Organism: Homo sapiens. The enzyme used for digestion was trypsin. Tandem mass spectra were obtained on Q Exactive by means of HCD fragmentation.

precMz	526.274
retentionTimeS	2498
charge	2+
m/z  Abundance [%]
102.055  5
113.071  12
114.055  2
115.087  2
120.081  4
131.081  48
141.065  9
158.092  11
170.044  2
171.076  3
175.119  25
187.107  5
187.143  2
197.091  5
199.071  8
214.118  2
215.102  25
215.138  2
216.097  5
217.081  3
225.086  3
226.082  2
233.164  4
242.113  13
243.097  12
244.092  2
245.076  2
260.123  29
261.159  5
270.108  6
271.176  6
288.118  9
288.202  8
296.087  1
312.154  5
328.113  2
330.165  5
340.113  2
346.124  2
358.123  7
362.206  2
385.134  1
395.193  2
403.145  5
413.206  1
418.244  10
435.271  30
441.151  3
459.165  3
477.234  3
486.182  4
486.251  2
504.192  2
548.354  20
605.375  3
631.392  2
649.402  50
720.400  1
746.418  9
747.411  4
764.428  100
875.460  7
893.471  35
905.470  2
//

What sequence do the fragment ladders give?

The precursor sits at m/z 526.274 with charge 2+, so the neutral mass is 1050.533 Da.

y series (read from the C-terminus; start 19.018, water plus a proton):
y1 175.119: +156.101 = R
y2 288.202: +113.083 = L/I
y3 435.271: +147.069 = F
y4 548.354: +113.083 = L/I
y5 649.402: +101.048 = T
y6 764.428: +115.026 = D
y7 893.471: +129.043 = E
Last y ion to whole peptide (MH+): 158.07 = T with the terminal +57.02

b series, reading in from the N-terminus, initial value a proton (1.007):
b2 288.118: +287.111 = a gap that may be T + W (this step gives no order)
b3 403.145: +115.027 = D
b4 504.192: +101.047 = T

Sequence matched: [Carbamidomethyl]-TEDTIFLR (theoretical mass 1050.535 Da). The masses do not tell L from I, so that choice is not read from the ladders.

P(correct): 0.85
Explained peaks: imm. E = 102.055; imm. F = 120.081; a1 = 131.081; y1-17 = 158.092; y1 = 175.119; TI-28 internal = 187.143; DT-18 internal = 199.071; TI internal = 215.138; DT internal = 217.081; IF-28 internal = 233.164; ED internal = 245.076; a2 = 260.123; IF internal = 261.159; b2-18 = 270.108; y2-17 = 271.176; b2 = 288.118; y2 = 288.202; DTI-18 internal = 312.154; EDT-18 internal = 328.113; DTI internal = 330.165; EDT internal = 346.124; TIF internal = 362.206; b3-18 = 385.134; b3 = 403.145; y3-17 = 418.244; y3 = 435.271; DTIF internal = 477.234; b4-18 = 486.182; b4 = 504.192; y4 = 548.354; y5-18 = 631.392; y5 = 649.402; y6-18 = 746.418; y6 = 764.428; y7-18 = 875.460; y7 = 893.471